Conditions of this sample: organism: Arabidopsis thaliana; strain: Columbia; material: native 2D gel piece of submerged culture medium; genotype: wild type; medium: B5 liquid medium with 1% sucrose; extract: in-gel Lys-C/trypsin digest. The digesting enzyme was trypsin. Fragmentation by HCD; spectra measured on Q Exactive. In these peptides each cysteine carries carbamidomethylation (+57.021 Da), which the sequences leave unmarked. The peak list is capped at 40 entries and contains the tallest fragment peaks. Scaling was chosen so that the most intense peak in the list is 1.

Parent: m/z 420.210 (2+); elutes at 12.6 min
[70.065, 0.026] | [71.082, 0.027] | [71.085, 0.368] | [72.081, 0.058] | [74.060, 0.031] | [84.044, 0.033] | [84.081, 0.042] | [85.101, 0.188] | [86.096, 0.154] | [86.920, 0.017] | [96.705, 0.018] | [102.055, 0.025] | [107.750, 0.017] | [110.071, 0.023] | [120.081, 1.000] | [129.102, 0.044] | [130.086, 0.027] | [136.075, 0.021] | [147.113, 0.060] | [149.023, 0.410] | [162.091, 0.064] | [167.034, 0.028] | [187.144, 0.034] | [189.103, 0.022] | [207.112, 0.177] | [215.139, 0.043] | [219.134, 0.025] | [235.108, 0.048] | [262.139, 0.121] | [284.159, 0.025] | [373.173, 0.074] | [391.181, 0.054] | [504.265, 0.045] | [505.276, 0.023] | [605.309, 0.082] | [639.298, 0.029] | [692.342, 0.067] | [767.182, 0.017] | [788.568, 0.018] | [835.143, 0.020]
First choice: FSTLEDK (99%)
Modifications: none
Formula: C37H58N8O14
Matched intensity: 60%
Backbone bonds with an ion: 6 of 6
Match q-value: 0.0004
Observed mass: 838.405 Da
Assigned peaks:
y1 +K	147.113
y2 +D	262.139
y3 +E	391.181
y4 +L	504.265
y5 +T	605.309
y6 +S	692.342
b2 +FS	235.108
y1-H2O	129.102
y1-NH3	130.086
y3-H2O	373.173
a2	207.112
int(TL-CO)	187.144
int(TL)	215.139
T immonium	74.060
E-H2O immonium	84.044
K-NH3 immonium	84.081
L/I immonium	86.096
E immonium	102.055
F immonium	120.081